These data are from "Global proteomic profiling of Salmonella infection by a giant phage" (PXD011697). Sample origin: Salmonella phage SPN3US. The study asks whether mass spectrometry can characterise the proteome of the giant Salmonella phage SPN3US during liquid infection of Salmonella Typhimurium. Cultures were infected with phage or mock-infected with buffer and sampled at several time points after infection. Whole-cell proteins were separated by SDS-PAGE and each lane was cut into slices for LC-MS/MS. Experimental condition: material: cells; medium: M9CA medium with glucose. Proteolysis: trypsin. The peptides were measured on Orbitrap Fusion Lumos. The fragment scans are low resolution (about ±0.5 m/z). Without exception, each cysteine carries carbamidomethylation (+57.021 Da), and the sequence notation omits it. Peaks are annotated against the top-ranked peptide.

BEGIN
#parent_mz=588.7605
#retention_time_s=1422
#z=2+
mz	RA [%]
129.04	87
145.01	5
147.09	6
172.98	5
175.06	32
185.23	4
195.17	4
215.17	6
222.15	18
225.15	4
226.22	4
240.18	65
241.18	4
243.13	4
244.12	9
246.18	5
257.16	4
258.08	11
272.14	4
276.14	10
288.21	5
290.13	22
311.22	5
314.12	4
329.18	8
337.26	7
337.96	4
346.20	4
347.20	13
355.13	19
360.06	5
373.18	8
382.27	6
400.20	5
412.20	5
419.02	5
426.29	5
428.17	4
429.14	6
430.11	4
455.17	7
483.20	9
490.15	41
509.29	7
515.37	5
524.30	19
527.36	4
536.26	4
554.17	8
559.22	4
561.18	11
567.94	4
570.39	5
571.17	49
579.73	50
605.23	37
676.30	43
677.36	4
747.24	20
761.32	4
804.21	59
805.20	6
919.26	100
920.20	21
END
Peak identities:
175.06 → y1
240.18 → b2-H2O
258.08 → b2
272.14 → y2-H2O
290.13 → y2
355.13 → b3-H2O
373.18 → b3
412.20 → b4-H2O
419.02 → y3
430.11 → b4
483.20 → b5-H2O
490.15 → y4
524.30 → y10^2+
554.17 → b6-H2O
579.73 → p-H2O^2+
605.23 → y5
676.30 → y6
677.36 → y6 iso1
747.24 → y7
804.21 → y8
805.20 → y8 iso1
919.26 → y9
920.20 → y9 iso1
Peptide call: EKDGAADAEDR (99%)
Modifications: none; Molecular formula: C45H73N15O22; Precursor error: +0.8 ppm; Bonds covered: 10 of 10; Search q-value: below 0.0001; Measured neutral mass: 1175.506 Da; Order not shown by the fragments: none